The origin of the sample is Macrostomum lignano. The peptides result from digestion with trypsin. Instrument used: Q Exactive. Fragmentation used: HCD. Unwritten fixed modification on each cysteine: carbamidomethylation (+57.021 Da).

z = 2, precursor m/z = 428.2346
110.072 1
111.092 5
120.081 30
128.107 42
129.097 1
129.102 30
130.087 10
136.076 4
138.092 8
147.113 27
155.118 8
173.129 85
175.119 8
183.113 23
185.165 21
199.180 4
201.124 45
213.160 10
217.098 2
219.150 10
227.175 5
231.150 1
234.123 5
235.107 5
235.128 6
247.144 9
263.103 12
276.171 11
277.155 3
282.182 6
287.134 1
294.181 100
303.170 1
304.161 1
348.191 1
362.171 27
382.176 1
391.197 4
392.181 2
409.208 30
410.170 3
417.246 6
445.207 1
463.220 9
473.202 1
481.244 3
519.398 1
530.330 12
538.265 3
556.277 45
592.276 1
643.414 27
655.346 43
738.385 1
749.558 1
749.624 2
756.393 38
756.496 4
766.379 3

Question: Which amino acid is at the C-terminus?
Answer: K, that is, lysine.

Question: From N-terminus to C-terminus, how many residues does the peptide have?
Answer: The peptide is 7 residues long.

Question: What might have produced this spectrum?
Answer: {"VTVFDFK": "confident, 99%"}

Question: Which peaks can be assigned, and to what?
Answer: y(1)+ (147.113) | y(2)+ (294.181) | y(3)+ (409.208) | y(4)+ (556.277) | y(5)+ (655.346) | y(6)+ (756.393) | b(2)+ (201.124) | y(1)-H2O+ (129.102) | y(1)-NH3+ (130.087) | y(2)-H2O+ (276.171) | y(2)-NH3+ (277.155) | y(3)-H2O+ (391.197) | y(3)-NH3+ (392.181) | y(4)-H2O+ (538.265) | y(6)-H2O+ (738.385) | b(2)-H2O+ (183.113) | b(3)-H2O+ (282.182) | a(2)+ (173.129) | int. VF-CO (219.150) | int. FD-CO (235.107) | int. VF (247.144) | int. FD (263.103) | int. TVF (348.191) | int. VFD (362.171) | int. FDF (410.170) | int. TVFD (463.220) | Imm-F (120.081)

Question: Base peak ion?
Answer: The identity of the m/z 294.181 peak is y(2)+: the last 2 residues (FK), charge 1+.

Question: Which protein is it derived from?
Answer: isocitrate dehydrogenase (NADP(+)) (A0A1I8IEN0), residues 274 to 280; number of other genes with the same peptide: 3.

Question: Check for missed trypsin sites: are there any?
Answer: No site was missed.